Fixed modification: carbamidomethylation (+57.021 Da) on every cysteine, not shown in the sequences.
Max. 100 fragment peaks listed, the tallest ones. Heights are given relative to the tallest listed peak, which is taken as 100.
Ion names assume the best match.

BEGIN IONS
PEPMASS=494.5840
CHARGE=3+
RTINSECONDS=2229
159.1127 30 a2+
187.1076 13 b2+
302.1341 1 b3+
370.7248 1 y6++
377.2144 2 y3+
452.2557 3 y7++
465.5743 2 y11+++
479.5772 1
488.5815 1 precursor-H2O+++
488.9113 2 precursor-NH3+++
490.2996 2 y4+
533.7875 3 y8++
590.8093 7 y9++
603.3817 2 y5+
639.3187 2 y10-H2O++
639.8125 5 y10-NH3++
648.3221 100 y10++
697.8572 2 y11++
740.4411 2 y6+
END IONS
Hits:
  SVDNYYHLLTTR (99%)
Modifications: none; Monoisotopic mass: 1480.7310 Da; Error: -0.6 ppm; Share of listed intensity explained: 99%; Order not fixed by the main ion series: T10-R12

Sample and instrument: Recorded for this sample: run type: standard. Spectra were acquired by HCD fragmentation. These are synthetic peptides, not a digest.